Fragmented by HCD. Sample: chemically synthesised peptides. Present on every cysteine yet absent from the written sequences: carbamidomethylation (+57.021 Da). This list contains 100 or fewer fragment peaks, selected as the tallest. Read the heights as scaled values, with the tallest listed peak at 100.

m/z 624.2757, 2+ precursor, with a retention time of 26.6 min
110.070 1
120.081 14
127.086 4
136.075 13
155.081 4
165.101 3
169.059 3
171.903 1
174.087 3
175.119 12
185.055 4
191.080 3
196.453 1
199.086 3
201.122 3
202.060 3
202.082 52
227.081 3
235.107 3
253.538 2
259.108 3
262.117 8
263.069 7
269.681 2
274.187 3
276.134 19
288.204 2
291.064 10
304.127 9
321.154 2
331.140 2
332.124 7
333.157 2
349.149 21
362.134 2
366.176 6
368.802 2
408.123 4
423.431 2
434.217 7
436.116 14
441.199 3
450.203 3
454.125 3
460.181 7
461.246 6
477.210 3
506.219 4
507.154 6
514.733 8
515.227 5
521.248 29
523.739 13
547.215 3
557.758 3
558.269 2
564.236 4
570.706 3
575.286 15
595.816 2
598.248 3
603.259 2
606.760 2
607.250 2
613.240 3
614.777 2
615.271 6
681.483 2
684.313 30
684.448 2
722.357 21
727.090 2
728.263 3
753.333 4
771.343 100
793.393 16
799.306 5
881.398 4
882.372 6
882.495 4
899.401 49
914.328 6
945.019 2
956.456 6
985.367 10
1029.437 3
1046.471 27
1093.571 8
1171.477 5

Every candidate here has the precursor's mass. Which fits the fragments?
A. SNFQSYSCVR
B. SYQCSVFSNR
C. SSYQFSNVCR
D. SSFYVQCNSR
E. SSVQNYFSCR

Answer: A, SNFQSYSCVR. Ion matches (b and y): 14 for A, 1 for B, 2 for C, 1 for D and 1 for E.

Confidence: 99%
Fragment annotation:
mz,ion
771.343,y6
202.082,b2
899.401,y7
684.313,y5
521.248,y4
1046.471,y8
349.149,b3
276.134,internal FQ
120.081,imm F
136.075,imm Y
523.739,y8++
175.119,y1
262.117,internal NF
514.733,y8-H2O++
332.124,b3-NH3
460.181,b4-NH3
434.217,y3
615.271,parent-H2O++
882.372,y7-NH3
515.227,y8-NH3++
185.055,b2-NH3
881.398,y7-H2O
564.236,b5
753.333,y6-H2O
274.187,y2
477.210,b4
547.215,b5-NH3
441.199,y7-H2O++
1029.437,y8-NH3
174.087,a2
450.203,y7++
321.154,a3
331.140,b3-H2O